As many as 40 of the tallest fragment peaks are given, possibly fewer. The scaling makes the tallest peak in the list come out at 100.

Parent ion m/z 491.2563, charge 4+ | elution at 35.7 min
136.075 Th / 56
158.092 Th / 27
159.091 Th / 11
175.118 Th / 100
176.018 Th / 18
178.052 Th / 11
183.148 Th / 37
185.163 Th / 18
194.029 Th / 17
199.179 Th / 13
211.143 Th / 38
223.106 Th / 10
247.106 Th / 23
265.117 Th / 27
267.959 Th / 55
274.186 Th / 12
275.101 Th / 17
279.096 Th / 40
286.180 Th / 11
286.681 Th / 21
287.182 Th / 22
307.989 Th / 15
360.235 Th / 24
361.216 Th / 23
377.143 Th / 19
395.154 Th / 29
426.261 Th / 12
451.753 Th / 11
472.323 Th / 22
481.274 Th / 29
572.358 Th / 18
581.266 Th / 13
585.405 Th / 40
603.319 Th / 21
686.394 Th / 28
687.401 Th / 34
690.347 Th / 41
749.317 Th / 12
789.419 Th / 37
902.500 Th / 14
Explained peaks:
mz,ion
175.12,y1
360.24,y3
159.09,y4(3+)
603.32,y5
690.35,y6
789.42,y7
902.50,y8
451.75,y8(2+)
749.32,b7
158.09,y1-NH3
286.18,y2-NH3
Assignment: LGPHDNDTPLIVSQDGKR
Probability: 90%
Also possible: n/a
Calculated monoisotopic mass: 1960.9967 Da | Mass error: -0.3 ppm | Share of listed intensity explained: 30% | Backbone bonds with an ion: 8 of 17 | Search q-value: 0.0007 | Protein match: 6-phosphogluconolactonase (NITMOv2_0099, A0A0K2GJN2) | Protein's organism: Nitrospira moscoviensis | Precursor neutral mass: 1960.996 Da

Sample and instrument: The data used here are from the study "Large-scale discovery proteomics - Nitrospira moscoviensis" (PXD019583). In terms of species, the sample is from Nitrospira moscoviensis. Sample conditions: run type: fraction series; strain: M-1; genome: NZ_CP011801.1; material: cells; medium: NOB mineral salts medium with nitrite; setting: membrane bioreactor, steady state; extract: soluble protein fraction, high pH reversed-phase fractionated; fraction: high pH fraction 3. The protein sample was treated with trypsin for digestion. Mass spectrometer used: Q Exactive.